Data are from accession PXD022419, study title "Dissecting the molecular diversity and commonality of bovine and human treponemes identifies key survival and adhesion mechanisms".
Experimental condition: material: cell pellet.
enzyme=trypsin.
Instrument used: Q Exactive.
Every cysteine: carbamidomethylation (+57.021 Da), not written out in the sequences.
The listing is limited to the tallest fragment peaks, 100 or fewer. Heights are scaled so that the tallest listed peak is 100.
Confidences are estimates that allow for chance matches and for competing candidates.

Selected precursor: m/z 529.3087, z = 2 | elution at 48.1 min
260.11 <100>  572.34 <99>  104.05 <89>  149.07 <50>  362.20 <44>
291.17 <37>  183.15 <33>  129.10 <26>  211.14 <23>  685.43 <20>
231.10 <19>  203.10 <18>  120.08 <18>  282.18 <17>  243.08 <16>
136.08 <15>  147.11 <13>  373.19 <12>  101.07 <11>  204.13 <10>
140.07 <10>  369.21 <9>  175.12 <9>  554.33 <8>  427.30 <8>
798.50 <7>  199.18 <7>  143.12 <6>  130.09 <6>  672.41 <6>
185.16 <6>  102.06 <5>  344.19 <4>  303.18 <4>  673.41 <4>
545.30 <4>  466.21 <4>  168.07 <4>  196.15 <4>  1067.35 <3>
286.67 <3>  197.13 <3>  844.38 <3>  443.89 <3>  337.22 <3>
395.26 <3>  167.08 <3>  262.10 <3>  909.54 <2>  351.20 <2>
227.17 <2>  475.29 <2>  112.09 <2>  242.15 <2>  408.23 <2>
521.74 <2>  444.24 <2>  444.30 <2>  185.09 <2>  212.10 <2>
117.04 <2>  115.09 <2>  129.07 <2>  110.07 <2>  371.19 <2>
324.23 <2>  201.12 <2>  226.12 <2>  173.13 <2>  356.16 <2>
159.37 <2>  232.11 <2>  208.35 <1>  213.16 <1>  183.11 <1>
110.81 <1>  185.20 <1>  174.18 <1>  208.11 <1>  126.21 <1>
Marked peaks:
ion	m/z
y1 +K	147.11
y2 +G	204.13
y3 +S	291.17
y4 +A	362.20
y5 +I	475.29
y6 +P	572.34
y6(2+)	286.67
y7 +I	685.43
y8 +I	798.50
b2 +MQ	260.11
b3 +I	373.19
y1-H2O	129.10
y1-NH3	130.09
y4-H2O	344.19
y6-H2O	554.33
y9-NH3	909.54
b2-NH3	243.08
b3-NH3	356.16
a2	232.11
internal-IP-CO	183.15
internal-II-CO	199.18
internal-IP	211.14
internal-II	227.17
internal-QI	242.15
internal-PIA	282.18
internal-IIP	324.23
internal-PIAS	369.21
internal-IPIA	395.26
immonium Q	101.07
immonium M	104.05
Putative peptide: MQIIPIASGK [near certain]
Molecular formula: C47H84N12O13S
Calculated mass: 1056.6002 Da
Bond coverage: 8 of 9
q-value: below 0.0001
Measured neutral mass: 1056.603 Da
Residues whose order the peaks leave open: M1-Q2